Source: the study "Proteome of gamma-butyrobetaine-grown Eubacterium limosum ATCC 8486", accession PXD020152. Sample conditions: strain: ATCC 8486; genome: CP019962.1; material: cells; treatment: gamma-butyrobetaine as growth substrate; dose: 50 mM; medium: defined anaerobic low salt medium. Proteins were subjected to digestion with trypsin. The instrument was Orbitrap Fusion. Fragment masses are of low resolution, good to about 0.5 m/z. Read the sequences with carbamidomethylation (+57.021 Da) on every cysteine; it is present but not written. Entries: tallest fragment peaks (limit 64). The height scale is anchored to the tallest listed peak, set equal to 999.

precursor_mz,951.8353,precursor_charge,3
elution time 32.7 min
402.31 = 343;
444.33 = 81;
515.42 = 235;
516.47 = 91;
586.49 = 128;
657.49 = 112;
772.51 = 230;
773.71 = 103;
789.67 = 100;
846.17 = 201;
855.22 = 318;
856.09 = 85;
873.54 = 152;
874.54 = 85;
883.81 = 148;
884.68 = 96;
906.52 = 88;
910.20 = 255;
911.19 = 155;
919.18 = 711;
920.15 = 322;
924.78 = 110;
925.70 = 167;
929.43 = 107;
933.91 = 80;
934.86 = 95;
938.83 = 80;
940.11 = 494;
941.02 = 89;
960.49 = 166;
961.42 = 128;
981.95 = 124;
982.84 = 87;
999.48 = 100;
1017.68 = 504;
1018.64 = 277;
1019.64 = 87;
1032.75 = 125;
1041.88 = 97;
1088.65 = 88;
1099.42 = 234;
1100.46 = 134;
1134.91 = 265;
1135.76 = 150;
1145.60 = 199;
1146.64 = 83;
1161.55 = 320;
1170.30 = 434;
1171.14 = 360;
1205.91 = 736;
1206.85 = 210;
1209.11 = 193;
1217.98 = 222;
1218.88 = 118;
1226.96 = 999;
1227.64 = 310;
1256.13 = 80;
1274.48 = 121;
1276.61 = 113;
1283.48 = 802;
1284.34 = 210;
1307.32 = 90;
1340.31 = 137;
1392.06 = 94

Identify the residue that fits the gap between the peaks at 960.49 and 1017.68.
Delta = 57.19; match: glycine (G) (residue mass 57.02).

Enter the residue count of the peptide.
Residue count: 29.

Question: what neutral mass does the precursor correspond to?
Using (m/z − 1.00728) × 3, the mass is 2852.484 Da.

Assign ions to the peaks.
402.31 (y3), 444.33 (b5), 515.42 (y4), 516.47 (y4 isotope), 586.49 (y5), 657.49 (y6), 772.51 (y7), 789.67 (b16^2), 846.17 (b17-18^2), 855.22 (b17^2), 873.54 (y8), 874.54 (y8 isotope), 883.81 (b18^2), 910.20 (b19-18^2), 919.18 (b19^2), 938.83 (b20-18^2), 960.49 (y9), 961.42 (y9 isotope), 1017.68 (y10), 1018.64 (y10 isotope), 1032.75 (b22-18^2), 1041.88 (b22^2), 1088.65 (y11), 1099.42 (b23^2), 1134.91 (b24^2), 1145.60 (y12), 1146.64 (y12 isotope), 1170.30 (b25^2), 1205.91 (y24^2), 1226.96 (b26^2), 1256.13 (y25^2), 1276.61 (y13), 1283.48 (b27^2), 1340.31 (b28^2)

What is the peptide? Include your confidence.
GALTTPGSNRPLAIIDMGAGSTDAAIINR
Confidence: almost certain
Not ruled out: none close